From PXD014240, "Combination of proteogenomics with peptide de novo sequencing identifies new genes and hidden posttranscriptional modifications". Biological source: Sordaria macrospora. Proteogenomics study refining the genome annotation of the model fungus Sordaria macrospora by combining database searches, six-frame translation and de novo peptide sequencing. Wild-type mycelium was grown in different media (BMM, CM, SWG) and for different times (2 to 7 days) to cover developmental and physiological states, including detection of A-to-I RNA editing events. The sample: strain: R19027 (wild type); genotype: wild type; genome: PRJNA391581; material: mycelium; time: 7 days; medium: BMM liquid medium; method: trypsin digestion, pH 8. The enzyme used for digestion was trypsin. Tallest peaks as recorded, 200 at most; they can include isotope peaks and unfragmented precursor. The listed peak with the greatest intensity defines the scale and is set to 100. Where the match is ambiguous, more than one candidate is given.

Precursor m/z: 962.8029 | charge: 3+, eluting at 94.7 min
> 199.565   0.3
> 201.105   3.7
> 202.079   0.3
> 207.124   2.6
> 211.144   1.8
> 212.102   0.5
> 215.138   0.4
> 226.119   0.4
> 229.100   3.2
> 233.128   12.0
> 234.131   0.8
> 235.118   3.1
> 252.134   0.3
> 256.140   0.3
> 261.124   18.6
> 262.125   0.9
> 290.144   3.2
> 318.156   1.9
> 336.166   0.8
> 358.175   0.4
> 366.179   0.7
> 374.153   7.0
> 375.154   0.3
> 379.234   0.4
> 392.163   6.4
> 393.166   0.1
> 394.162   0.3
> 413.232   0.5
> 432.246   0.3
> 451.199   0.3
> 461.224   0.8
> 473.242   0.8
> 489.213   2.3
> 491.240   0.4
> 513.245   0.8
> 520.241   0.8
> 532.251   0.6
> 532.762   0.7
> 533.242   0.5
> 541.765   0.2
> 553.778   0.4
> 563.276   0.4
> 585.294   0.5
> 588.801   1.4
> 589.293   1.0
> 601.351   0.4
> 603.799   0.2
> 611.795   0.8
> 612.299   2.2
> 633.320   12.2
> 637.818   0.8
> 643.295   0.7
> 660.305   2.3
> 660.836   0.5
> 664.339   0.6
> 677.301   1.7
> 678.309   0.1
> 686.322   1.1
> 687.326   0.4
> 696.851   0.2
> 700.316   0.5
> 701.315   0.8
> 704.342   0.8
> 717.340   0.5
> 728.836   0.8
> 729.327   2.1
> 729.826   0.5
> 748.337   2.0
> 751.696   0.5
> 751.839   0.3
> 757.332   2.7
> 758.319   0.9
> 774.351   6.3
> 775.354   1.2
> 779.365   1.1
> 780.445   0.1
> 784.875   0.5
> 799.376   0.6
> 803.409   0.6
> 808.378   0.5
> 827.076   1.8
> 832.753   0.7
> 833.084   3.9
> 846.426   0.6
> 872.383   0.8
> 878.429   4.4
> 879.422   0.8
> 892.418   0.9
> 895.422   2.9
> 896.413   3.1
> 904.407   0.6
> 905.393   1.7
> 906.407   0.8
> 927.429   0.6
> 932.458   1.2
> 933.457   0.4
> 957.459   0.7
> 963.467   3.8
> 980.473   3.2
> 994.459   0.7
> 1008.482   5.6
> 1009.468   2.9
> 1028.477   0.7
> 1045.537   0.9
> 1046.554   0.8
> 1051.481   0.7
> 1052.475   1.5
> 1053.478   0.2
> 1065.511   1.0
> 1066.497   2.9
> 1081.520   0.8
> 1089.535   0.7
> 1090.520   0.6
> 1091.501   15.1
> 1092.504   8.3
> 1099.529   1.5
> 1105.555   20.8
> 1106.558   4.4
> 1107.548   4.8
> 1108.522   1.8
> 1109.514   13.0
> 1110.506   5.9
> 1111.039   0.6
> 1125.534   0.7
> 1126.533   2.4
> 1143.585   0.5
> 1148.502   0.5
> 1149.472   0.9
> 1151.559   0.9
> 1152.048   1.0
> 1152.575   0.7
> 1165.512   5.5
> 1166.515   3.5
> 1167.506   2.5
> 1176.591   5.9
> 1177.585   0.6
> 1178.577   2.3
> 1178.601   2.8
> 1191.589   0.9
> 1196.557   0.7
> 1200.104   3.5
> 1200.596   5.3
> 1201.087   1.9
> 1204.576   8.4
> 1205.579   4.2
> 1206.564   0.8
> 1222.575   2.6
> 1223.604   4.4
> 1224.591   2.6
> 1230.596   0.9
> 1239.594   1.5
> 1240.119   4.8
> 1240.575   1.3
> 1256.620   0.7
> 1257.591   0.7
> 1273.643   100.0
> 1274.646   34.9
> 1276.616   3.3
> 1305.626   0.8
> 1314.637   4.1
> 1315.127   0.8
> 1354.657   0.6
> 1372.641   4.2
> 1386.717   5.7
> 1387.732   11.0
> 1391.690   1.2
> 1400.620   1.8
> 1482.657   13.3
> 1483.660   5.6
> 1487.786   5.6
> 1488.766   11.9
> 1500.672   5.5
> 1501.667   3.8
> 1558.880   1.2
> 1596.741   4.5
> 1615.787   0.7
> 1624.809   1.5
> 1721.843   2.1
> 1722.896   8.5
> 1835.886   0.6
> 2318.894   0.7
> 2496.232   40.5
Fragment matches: 290.144 -> y2, 520.241 -> y4, 633.320 -> y5, 748.337 -> y6, 895.422 -> y7, 1008.482 -> y8, 1105.555 -> y9, 1176.591 -> y10, 588.801 -> y10²⁺, 1273.643 -> y11, 1386.717 -> y12, 1487.786 -> y13, 1624.809 -> y14, 261.124 -> b2, 392.163 -> b3, 489.213 -> b4, 643.295 -> b6, 757.332 -> b7, 904.407 -> b8, 1051.481 -> b9, 1165.512 -> b10, 700.316 -> b12²⁺, 1500.672 -> b13, 1256.620 -> y11-NH3, 1239.594 -> y22-NH3²⁺, 374.153 -> b3-H2O, 1148.502 -> b10-NH3, 1482.657 -> b13-H2O, 1596.741 -> b14-NH3, 233.128 -> a2, 461.224 -> a4, 201.105 -> internal PM-CO, 207.124 -> internal PH-CO, 211.144 -> internal IP, 212.102 -> internal NP, 215.138 -> internal TI, 229.100 -> internal PM, 235.118 -> internal PH, 252.134 -> internal PPG, 318.156 -> internal PHT-H2O, 336.166 -> internal PHT, 366.179 -> internal PPGN, 379.234 -> internal IPAP, 473.242 -> internal PIFD, 513.245 -> internal PPGNF, 677.301 -> internal PGNFFN, 234.131 -> a2 iso1, 262.125 -> b2 iso1, 375.154 -> b3-H2O iso1, 393.166 -> b3 iso1, 678.309 -> internal PGNFFN iso1, 1106.558 -> y9 iso1, 1166.515 -> b10 iso1, 1177.585 -> y10 iso1, 1274.646 -> y11 iso1, 1483.660 -> b13-H2O iso1, 1501.667 -> b13 iso1
Putative IDs:
1) YPMPPGNFFNPHTIPAPIFDITEDR (prob. 0.99)
Mods: none
Mass error: +0.8 ppm
Intensity explained: 54%
Source protein: Uncharacterized protein (SMACR_06941, A0A8S8ZFZ3)
Protein's organism: Sordaria macrospora
Observed mass: 2885.387 Da